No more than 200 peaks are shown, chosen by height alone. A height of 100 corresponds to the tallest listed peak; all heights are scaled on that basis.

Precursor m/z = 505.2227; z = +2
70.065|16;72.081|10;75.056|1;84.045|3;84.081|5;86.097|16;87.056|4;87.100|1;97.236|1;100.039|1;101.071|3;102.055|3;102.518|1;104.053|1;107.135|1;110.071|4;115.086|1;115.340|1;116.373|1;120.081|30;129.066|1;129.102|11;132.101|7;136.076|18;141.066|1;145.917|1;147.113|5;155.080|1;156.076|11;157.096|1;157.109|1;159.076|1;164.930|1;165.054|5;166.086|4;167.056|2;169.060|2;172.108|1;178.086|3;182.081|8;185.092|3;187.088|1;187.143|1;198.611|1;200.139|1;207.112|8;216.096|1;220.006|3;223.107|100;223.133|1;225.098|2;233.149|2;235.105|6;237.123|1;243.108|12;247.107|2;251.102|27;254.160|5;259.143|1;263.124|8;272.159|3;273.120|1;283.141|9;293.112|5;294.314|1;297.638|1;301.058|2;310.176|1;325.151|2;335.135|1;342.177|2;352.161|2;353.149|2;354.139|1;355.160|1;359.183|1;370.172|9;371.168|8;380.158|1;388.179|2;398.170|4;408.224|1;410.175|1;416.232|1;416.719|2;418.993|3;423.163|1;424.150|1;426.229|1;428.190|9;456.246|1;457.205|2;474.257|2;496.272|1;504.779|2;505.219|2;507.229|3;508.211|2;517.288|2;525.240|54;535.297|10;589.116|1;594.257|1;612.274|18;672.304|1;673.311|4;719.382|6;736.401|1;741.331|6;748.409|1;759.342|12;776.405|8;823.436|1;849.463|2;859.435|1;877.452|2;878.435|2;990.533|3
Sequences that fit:
1) SYFSPGQSH	0.99
Mods: none
Chemical formula: C45H60N12O15
Precursor error: +0.7 ppm
Share of listed intensity explained: 66%
Cleavages seen: 7 of 8
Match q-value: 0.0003
Protein: E3 ubiquitin-protein ligase TRIM62 (TRIM62, Q9BVG3)
Protein's organism: Homo sapiens
Fragment assignments: [(70.07, "Imm-P"), (84.05, "Imm-Q-NH3"), (101.07, "Imm-Q"), (110.07, "Imm-H"), (120.08, "Imm-F"), (136.08, "Imm-Y"), (155.08, "int(PG)"), (156.08, "y1"), (157.10, "int(SP-CO)"), (185.09, "int(SP)"), (207.11, "int(FS-CO)"), (216.10, "int(QS)"), (223.11, "a2"), (225.10, "y2-H2O"), (235.11, "int(FS)"), (243.11, "y2"), (251.10, "b2"), (263.12, "y5++"), (273.12, "int(GQS)"), (283.14, "int(PGQ)"), (297.64, "y6-H2O++"), (354.14, "y3-NH3"), (370.17, "a3"), (371.17, "y3"), (380.16, "b3-H2O"), (398.17, "b3"), (410.18, "y4-H2O"), (428.19, "y4"), (505.22, "parent++"), (507.23, "y5-H2O"), (508.21, "y5-NH3"), (525.24, "y5"), (594.26, "y6-H2O"), (612.27, "y6"), (741.33, "y7-H2O"), (759.34, "y7")]
Probably mixed in: RPPPSPSGTL/2 at m/z 504.78, with y1 132.10, y2 233.15, b2 254.16, y5 474.26, b5 535.30, b7 719.38, b8 776.41, b9 877.45

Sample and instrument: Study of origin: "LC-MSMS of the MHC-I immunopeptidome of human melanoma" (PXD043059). The biological source of the sample is Homo sapiens. Tissue or cell lysis in CHAPS buffer, MHC I immunoprecipitation with W6/32 antibody beads, acid elution, C18 stage-tip peptide isolation; nanoLC-MS/MS on Orbitrap (Q Exactive HF / HF-X), positive mode, data-dependent acquisition. Sample details: extract: MHC class I immunoprecipitated peptides. Was there a digestion step? No, the peptides were measured without protease treatment.